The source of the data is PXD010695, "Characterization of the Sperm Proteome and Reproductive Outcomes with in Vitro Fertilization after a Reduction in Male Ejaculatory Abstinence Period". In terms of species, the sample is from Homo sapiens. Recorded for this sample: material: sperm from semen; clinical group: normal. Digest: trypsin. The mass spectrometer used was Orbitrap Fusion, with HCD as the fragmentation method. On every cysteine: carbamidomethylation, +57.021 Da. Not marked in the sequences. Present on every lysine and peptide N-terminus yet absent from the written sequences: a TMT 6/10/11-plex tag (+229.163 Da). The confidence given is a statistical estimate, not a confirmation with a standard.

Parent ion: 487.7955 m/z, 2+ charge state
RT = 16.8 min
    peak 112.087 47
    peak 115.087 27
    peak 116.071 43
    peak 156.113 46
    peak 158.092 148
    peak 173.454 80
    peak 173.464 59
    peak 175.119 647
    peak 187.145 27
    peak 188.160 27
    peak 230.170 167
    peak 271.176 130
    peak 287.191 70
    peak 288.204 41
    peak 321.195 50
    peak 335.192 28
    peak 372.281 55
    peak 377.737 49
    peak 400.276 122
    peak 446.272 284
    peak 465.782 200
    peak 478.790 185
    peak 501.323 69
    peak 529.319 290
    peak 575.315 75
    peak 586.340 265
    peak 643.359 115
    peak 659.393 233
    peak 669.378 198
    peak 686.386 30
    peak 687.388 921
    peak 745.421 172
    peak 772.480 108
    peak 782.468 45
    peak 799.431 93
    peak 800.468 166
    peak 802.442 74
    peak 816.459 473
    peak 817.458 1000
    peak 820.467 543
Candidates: {"GLEGTIR": 0.95}
PTMs: only the fixed ones
Molecular formula: C39[13C]4H76N11[15N]O13
Calculated monoisotopic mass: 973.5759 Da
Matched intensity: 58%
Backbone bonds with an ion: 6 of 6
Measured neutral mass: 973.576 Da
Marked peaks:
175.119 → y1+
288.204 → y2+
446.272 → y4+
575.315 → y5+
287.191 → b1+
400.276 → b2+
529.319 → b3+
586.340 → b4+
687.388 → b5+
800.468 → b6+
158.092 → y1-NH3+
271.176 → y2-NH3+
669.378 → b5-H2O+
782.468 → b6-H2O+
372.281 → a2+
501.323 → a3+
659.393 → a5+
772.480 → a6+
478.790 → precursor-H2O++
112.087 → Imm-R-NH3
230.170 → cleaved tag